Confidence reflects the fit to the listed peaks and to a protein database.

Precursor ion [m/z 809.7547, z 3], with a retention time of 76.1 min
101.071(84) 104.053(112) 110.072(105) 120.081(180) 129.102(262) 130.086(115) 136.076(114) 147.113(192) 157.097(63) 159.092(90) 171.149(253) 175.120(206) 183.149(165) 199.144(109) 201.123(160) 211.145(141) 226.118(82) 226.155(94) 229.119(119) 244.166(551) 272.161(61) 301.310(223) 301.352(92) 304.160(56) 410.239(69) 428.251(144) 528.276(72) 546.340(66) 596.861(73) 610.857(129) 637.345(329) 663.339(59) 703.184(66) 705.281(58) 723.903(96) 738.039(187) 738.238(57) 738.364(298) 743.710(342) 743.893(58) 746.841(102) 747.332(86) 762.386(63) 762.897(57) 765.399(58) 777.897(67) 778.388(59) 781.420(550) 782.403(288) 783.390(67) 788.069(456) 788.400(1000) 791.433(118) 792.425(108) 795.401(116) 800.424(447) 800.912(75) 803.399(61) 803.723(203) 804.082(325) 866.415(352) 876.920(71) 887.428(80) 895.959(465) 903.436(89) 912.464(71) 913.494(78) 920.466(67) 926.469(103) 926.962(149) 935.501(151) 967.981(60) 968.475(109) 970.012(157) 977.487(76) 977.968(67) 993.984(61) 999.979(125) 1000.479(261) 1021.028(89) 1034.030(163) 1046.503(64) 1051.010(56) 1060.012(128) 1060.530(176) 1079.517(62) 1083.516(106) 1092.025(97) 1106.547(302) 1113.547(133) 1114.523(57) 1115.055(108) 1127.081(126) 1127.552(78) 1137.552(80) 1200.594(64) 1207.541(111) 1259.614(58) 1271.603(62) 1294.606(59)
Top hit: VVPQIRIEREPEDNDYLWR [99%]
Formula: C108H167N31O33
Theoretical neutral mass: 2426.2343 Da
Precursor mass error: +3.3 ppm
Species: Mus musculus
Observed mass: 2426.242 Da
Ion assignments: Q immonium (101.07), Y immonium (136.08), W immonium (159.09), a2 (171.15), y1 (175.12), b2 (199.14), internal-IERE (528.28), b9^2+ (546.34), b10^2+ (610.86), y4 (637.35), b12^2+ (723.90), y17^3+ (743.71), y11^2+ (746.84), b13^2+ (781.42), precursor-17^3+ (804.08), y6 (866.42), b15-17^2+ (887.43), b15^2+ (895.96), b16-18^2+ (968.48), b16^2+ (977.49), y15-17^2+ (993.98), b17^2+ (1034.03), y17-17^2+ (1106.55), y17^2+ (1115.06), b18^2+ (1127.08), y9 (1207.54)

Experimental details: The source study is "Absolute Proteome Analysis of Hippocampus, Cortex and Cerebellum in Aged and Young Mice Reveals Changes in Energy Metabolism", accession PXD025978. Taxonomy: Mus musculus. enzyme=trypsin. Fragmentation by HCD; spectra measured on Q Exactive HF.